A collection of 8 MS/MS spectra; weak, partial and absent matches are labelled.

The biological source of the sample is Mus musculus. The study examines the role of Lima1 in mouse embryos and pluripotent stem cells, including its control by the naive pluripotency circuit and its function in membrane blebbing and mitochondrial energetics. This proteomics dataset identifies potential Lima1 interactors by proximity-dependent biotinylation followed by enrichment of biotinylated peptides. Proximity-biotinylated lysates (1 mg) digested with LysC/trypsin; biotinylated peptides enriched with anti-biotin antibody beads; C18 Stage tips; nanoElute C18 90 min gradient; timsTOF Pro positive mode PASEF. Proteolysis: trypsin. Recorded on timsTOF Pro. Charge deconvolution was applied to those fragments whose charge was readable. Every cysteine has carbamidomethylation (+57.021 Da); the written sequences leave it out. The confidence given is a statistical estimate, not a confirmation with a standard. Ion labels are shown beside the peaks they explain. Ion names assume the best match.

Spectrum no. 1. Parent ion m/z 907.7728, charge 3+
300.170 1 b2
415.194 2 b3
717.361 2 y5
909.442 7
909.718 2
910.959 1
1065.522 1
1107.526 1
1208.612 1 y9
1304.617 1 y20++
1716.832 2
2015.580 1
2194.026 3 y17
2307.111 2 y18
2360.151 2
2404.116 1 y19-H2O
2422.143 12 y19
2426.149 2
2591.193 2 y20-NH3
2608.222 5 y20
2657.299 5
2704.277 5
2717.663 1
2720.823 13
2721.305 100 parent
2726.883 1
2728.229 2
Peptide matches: {"IWDLNM(ox)ENRPVETYQVHEYLR": "highly likely"}
Formula: C121H181N33O37S | Calculated monoisotopic mass: 2720.3017 Da

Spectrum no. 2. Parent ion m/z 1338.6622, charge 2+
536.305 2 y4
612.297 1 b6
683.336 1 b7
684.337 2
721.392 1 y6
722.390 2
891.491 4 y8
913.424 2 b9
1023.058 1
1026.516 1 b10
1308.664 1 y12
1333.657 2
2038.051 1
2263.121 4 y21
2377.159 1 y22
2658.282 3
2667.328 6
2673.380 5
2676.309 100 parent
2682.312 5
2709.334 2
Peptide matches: {"AVENPTATEIQDVCSAVGLNAFLEK": "highly likely"}
Formula: C115H186N30O41S | Calculated monoisotopic mass: 2675.3112 Da

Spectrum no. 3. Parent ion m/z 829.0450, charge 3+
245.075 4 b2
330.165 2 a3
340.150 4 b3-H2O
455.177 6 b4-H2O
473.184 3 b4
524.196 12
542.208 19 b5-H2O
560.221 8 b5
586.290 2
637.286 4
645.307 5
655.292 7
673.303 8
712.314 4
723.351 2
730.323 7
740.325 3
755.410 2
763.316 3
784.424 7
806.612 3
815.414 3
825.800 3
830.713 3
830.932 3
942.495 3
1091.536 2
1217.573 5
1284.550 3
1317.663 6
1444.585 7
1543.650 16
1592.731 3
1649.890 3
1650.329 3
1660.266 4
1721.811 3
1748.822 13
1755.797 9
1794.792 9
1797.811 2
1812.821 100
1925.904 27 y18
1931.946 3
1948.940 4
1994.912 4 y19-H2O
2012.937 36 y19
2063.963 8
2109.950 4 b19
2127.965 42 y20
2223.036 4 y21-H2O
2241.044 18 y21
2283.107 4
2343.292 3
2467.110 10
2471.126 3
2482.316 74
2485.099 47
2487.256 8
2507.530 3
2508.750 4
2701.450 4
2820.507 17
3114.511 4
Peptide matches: {"(ac)-SDLDSSSSSAYPKYLEHLSGDGK": "about even"}

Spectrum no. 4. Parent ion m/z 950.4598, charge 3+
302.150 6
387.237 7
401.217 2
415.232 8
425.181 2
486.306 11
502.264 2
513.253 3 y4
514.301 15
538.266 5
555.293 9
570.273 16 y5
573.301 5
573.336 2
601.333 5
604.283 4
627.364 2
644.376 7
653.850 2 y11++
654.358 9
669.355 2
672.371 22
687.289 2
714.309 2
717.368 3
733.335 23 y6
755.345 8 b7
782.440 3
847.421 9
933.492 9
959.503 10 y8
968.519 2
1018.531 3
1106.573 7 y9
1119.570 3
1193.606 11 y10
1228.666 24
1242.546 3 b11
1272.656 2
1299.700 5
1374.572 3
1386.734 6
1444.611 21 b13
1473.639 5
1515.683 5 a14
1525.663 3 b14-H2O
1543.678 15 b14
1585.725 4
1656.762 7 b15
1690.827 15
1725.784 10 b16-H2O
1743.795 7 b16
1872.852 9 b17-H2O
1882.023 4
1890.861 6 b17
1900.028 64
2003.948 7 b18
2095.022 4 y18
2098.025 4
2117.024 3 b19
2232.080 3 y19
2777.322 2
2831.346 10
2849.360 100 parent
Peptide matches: {"APSNTFHPQDFSDVISFILYGNSHR": "almost certain"}
Formula: C129H185N35O39 | Calculated monoisotopic mass: 2848.3569 Da

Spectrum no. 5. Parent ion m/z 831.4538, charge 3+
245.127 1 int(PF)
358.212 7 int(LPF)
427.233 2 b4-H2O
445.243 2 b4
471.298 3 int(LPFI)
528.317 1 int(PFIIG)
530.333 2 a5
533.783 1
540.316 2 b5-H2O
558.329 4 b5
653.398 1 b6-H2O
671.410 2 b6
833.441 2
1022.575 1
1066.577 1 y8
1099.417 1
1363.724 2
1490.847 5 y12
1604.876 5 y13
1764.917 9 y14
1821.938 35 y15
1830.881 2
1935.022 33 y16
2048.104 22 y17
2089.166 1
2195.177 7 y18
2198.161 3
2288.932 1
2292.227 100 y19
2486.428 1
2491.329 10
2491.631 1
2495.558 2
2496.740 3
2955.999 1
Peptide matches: {"SLPFIIGCNPTILHVHELYIR": "highly likely"}
Formula: C116H182N30O29S | Calculated monoisotopic mass: 2491.3410 Da

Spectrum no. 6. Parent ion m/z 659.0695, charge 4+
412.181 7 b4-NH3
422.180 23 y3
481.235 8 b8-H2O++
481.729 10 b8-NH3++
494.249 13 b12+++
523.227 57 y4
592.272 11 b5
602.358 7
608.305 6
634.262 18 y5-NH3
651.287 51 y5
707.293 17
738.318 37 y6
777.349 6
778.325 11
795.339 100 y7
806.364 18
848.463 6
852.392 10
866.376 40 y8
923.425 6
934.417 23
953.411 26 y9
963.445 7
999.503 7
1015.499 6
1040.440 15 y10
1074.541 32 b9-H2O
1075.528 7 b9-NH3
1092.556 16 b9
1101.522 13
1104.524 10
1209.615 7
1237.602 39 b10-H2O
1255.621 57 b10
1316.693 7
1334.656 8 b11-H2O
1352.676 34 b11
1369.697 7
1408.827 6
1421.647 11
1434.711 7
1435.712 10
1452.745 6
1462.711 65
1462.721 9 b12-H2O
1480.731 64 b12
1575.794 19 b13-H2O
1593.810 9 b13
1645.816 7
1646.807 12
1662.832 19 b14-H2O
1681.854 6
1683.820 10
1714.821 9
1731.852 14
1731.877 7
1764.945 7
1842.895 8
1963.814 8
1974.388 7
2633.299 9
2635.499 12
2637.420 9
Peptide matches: {"QQATYHLHIYPQLSSAGSQTSCR": "almost certain"}
Formula: C112H173N35O37S | Calculated monoisotopic mass: 2632.2452 Da

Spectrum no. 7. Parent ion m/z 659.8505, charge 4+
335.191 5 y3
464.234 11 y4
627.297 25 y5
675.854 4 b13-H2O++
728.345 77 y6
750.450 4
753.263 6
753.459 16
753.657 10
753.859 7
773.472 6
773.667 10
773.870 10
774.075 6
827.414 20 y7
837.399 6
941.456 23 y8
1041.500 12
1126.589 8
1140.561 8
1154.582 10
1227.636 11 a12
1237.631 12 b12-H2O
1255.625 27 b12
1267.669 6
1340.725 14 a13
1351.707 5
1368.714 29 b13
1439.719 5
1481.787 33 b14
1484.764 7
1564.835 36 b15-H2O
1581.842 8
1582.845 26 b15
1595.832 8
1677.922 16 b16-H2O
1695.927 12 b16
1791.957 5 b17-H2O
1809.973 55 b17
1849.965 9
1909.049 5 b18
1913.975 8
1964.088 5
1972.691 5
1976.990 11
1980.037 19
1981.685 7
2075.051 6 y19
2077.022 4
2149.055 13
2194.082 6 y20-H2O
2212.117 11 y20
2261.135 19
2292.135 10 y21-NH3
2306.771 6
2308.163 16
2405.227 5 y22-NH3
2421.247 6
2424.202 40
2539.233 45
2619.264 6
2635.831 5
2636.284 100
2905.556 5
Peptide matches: {"TILPHGASFHGHLLTLNVTYESTK": "almost certain"}
Formula: C120H186N32O35 | Calculated monoisotopic mass: 2635.3758 Da

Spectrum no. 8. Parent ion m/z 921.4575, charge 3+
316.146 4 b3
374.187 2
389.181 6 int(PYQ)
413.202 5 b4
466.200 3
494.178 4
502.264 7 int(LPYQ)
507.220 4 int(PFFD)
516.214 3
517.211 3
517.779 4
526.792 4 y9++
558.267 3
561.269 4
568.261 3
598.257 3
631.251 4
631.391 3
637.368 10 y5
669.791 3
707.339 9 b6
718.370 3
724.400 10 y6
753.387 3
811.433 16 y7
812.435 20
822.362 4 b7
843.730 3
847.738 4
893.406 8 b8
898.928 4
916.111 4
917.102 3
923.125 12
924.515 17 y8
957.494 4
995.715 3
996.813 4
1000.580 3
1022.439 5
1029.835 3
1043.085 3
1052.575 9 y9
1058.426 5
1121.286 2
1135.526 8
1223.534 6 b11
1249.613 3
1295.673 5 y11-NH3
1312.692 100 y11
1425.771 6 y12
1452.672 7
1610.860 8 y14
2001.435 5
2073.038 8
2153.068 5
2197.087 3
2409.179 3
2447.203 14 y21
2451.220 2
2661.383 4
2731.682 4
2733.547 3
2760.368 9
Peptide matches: {"SDLPFFDACVANLPYQISSPFVFK": "almost certain"}
Formula: C131H188N28O36S | Calculated monoisotopic mass: 2761.3462 Da